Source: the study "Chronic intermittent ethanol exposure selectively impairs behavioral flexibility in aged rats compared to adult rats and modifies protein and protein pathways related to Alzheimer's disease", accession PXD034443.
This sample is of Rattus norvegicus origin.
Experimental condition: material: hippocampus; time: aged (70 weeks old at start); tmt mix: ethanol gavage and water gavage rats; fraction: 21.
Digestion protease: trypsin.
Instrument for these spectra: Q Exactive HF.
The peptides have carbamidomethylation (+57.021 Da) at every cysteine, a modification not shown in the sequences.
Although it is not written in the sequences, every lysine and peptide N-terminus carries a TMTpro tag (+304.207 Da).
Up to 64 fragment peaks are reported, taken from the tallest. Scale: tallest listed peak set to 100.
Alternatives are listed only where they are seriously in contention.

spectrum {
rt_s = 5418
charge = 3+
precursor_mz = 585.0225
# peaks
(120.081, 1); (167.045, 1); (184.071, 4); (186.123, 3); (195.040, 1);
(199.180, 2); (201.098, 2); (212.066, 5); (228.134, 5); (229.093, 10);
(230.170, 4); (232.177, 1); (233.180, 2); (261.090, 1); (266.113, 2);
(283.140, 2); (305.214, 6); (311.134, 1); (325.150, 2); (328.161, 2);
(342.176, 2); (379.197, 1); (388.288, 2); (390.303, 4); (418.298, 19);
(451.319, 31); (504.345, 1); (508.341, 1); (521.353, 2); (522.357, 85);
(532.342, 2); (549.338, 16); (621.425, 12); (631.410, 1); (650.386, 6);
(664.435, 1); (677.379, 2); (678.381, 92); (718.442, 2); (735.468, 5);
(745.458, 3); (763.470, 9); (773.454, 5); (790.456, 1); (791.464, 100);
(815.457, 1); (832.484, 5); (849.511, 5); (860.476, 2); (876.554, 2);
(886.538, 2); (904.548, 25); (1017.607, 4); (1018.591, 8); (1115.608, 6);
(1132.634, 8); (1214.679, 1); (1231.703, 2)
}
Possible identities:
1. IMELINNVAK (confidence 99%)
Chemical formula: C66[13C]14H139N15[15N]4O21S
Calculated monoisotopic mass: 1752.0465 Da
Precursor mass error: -0.5 ppm
Intensity explained: 89%
Bonds covered: 9 of 9
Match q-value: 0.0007
Neutral mass: 1752.046 Da
Cleavage: one end was not made by the enzyme
Fragment annotation:
- 791.46: b4
- 678.38: b3
- 522.36: y2
- 451.32: y1
- 904.55: b5
- 418.30: b1
- 549.34: b2
- 621.43: y3
- 229.09: int NN
- 763.47: a4
- 1018.59: b6
- 1132.63: b7
- 1115.61: b7-NH3
- 650.39: a3
- 305.21: cleaved tag
- 735.47: y4
- 773.45: b4-H2O
- 849.51: y5
- 832.48: y5-NH3
- 228.13: int IN
- 390.30: a1
- 328.16: int NNV
- 718.44: y4-NH3
- 1231.70: b8
- 876.55: a5
- 201.10: int NN-CO
- 886.54: b5-H2O
- 342.18: int INN
- 504.35: y2-H2O
- 261.09: int ME
- 1214.68: b8-NH3